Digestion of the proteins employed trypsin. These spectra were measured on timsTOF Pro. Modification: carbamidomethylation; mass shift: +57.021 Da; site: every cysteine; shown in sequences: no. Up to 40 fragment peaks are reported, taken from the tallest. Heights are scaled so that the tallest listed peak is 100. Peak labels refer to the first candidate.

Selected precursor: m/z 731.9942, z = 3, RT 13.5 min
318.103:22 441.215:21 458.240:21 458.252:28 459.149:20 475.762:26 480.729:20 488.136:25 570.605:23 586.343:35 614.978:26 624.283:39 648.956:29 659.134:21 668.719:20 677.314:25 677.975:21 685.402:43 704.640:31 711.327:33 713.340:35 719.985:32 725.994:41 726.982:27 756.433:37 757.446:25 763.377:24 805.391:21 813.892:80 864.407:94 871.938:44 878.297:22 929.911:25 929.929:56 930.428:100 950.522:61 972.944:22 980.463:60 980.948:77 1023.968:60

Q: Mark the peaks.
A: [(318.103, "b3-H2O"), (441.215, "y3-NH3"), (458.252, "y3"), (475.762, "y8(2+)"), (586.343, "y4"), (685.402, "y5"), (725.994, "parent-H2O(3+)"), (756.433, "y6"), (763.377, "y13(2+)"), (805.391, "y14-NH3(2+)"), (813.892, "y14(2+)"), (864.407, "y15(2+)"), (929.929, "y16(2+)"), (930.428, "y16(2+) M+1"), (950.522, "y8"), (980.463, "y17(2+)"), (1023.968, "y18(2+)")]

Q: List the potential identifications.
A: M[+15.9949]STMTTTCQDAGHAVKPWR (high)

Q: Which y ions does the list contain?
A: y3, y4, y5, y6, y8, y13, y14, y15, y16, y17 and y18.

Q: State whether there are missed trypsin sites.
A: Zero.